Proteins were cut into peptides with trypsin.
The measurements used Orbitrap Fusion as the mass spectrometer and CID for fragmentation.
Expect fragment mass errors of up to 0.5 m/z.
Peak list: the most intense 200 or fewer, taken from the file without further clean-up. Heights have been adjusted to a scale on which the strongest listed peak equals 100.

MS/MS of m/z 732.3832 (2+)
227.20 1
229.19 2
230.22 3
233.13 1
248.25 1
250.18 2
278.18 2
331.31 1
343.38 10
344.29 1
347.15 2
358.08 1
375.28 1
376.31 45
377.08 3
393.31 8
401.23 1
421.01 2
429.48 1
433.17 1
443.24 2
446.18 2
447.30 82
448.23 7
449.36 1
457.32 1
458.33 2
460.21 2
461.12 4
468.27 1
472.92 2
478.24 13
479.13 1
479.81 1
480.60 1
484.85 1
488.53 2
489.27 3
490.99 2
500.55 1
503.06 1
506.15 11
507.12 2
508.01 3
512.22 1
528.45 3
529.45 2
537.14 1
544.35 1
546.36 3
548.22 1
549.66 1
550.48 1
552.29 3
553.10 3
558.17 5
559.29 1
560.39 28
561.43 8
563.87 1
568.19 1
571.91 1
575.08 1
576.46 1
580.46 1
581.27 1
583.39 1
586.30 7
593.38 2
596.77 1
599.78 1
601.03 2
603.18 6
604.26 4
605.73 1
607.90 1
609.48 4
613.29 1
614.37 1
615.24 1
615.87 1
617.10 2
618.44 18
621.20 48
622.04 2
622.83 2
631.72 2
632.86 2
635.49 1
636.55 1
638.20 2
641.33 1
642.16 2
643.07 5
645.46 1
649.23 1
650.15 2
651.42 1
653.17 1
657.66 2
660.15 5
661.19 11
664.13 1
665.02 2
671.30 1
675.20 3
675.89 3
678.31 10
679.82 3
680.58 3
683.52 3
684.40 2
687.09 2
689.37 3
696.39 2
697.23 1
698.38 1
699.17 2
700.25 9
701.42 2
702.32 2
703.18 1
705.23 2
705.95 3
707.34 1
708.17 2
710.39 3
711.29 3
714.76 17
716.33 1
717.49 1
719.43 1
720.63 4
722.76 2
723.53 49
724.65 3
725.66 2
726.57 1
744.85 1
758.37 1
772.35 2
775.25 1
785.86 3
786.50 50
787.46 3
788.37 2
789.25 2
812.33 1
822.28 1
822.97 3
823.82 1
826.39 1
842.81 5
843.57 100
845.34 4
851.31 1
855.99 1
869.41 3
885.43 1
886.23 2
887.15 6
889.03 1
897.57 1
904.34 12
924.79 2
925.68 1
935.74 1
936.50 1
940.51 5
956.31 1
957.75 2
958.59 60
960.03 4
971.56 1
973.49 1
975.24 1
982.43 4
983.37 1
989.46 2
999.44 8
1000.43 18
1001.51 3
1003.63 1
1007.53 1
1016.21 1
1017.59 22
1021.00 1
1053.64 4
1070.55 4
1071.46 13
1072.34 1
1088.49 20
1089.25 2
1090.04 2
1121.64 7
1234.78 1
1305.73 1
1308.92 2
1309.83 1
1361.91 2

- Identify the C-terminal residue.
  Lysine, symbol K.

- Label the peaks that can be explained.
  - y1, 376.31
- y2, 447.30
- y3, 560.39
- y4, 689.37
- y5, 786.50
- y6, 843.57
- y7, 958.59
- y8, 1121.64
- y9++, 618.44
- y10++, 675.89
- b4, 506.15
- b5, 621.20
- b6, 678.31
- b8, 904.34
- b9, 1017.59
- b10, 1088.49
- y7-H2O, 940.51
- b4-NH3, 489.27
- b5-H2O, 603.18
- b6-NH3, 661.19
- b9-H2O, 999.44
- b9-NH3, 1000.43
- b10-H2O, 1070.55
- b10-NH3, 1071.46
- a4, 478.24
- parent-H2O++, 723.53
- y2 iso1, 448.23
- b4 iso1, 507.12
- b5 iso1, 622.04
- y5 iso1, 787.46
- b9-NH3 iso1, 1001.51
- b10-NH3 iso1, 1072.34

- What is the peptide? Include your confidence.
  LDNYDGPELAK[TMT6plex] (confidence 0.99)